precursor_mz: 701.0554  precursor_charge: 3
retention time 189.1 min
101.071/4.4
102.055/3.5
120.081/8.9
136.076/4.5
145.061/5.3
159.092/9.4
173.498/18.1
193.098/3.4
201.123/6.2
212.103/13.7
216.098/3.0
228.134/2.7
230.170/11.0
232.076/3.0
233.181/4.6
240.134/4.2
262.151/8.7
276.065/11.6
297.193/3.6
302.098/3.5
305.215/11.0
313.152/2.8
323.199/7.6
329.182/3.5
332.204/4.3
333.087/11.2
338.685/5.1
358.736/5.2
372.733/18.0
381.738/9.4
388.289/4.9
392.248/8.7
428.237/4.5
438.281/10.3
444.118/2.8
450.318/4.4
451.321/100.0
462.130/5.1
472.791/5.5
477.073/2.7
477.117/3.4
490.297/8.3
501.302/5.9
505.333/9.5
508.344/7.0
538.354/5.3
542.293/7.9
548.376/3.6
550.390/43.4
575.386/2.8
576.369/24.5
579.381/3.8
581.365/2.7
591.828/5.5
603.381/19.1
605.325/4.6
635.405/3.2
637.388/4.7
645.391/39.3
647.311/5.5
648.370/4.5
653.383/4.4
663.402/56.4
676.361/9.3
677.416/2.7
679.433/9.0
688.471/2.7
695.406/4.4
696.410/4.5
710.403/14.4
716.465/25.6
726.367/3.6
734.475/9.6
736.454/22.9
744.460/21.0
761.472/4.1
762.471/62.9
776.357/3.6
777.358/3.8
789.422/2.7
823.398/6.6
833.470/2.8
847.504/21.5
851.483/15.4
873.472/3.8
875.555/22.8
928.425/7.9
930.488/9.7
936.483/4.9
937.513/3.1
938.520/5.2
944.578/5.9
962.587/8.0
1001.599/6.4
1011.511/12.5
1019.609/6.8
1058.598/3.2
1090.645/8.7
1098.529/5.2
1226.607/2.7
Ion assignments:
y1 451.321
y2 550.390
y3 679.433
y4 736.454
y5 851.483
y6 1011.511
y9 1226.607
b1 392.248
b2 505.333
b3 576.369
b4 663.402
b5 762.471
b6 875.555
b7 962.587
b8 1019.609
b9 1090.645
y5-H2O 833.470
b4-H2O 645.391
b5-H2O 744.460
b7-H2O 944.578
b8-H2O 1001.599
a3 548.376
a4 635.405
a5 734.475
int. SG 145.061
int. LS 201.123
int. SGA 216.098
int. AC[Carbamidomethyl] 232.076
int. C[Carbamidomethyl]D 276.065
int. DGE 302.098
int. LSGA 329.182
int. C[Carbamidomethyl]DG 333.087
int. C[Carbamidomethyl]DGE 462.130
E immonium 102.055
cleaved tag 305.215
Candidates, best first:
* [TMTpro]-SLASVLSGAC[Carbamidomethyl]DGEVK[TMTpro] | very high
PTMs: a TMTpro tag on the N-terminus, carbamidomethylation on C10 and a TMTpro tag on K15
Intensity explained: 57%
Precursor neutral mass: 2100.144 Da
Order not fixed by the main ion series: none

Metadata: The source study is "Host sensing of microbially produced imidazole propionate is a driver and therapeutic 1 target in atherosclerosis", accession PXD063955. Taxonomy: Mus musculus. The proteins underwent trypsin digestion. Spectra were recorded on Orbitrap Fusion using HCD fragmentation.